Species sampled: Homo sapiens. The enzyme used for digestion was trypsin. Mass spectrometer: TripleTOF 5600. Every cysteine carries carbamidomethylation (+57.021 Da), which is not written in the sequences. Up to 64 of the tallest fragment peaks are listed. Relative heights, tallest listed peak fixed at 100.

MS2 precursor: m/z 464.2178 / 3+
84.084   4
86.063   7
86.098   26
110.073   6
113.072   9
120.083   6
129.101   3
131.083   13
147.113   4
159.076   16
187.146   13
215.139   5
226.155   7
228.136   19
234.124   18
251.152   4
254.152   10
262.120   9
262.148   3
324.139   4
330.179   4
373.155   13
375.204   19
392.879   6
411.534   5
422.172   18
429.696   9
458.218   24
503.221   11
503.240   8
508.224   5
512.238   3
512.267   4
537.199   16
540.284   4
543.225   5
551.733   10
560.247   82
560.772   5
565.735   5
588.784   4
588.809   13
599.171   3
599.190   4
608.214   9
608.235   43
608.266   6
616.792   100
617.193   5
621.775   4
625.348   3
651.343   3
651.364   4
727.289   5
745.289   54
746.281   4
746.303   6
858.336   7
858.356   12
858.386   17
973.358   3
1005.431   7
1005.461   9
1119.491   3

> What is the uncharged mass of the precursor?
The expression (m/z − 1.00728) × 3 evaluates to 1389.632 Da.

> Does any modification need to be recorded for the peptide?
No, nothing to report.

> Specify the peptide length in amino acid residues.
Length: 12 residues.

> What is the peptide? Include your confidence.
GTINFLHADCDK [99%]

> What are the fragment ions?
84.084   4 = ?
86.063   7 = ?
86.098   26 = imm. L/I
110.073   6 = imm. H
113.072   9 = ?
120.083   6 = imm. F
129.101   3 = y1-H2O
131.083   13 = a2
147.113   4 = y1
159.076   16 = b2
187.146   13 = internal TI-CO
215.139   5 = internal TI
226.155   7 = ?
228.136   19 = internal IN
234.124   18 = internal NF-CO
251.152   4 = internal LH
254.152   10 = b3-H2O
262.120   9 = internal NF
262.148   3 = ?
324.139   4 = ?
330.179   4 = ?
373.155   13 = y6^2
375.204   19 = internal INF
392.879   6 = ?
411.534   5 = ?
422.172   18 = y3
429.696   9 = y7^2
458.218   24 = precursor-H2O^3
503.221   11 = y8^2
503.240   8 = ?
508.224   5 = ?
512.238   3 = ?
512.267   4 = ?
537.199   16 = y4
540.284   4 = ?
543.225   5 = ?
551.733   10 = y9-NH3^2
560.247   82 = y9^2
560.772   5 = ?
565.735   5 = ?
588.784   4 = ?
588.809   13 = ?
599.171   3 = ?
599.190   4 = ?
608.214   9 = ?
608.235   43 = y5
608.266   6 = ?
616.792   100 = y10^2
617.193   5 = ?
621.775   4 = ?
625.348   3 = ?
651.343   3 = ?
651.364   4 = ?
727.289   5 = y6-H2O
745.289   54 = y6
746.281   4 = ?
746.303   6 = ?
858.336   7 = ?
858.356   12 = ?
858.386   17 = y7
973.358   3 = ?
1005.431   7 = y8
1005.461   9 = ?
1119.491   3 = y9

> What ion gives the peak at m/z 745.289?
m/z 745.289 represents y6, namely the last 6 residues (HADCDK), charge 1+.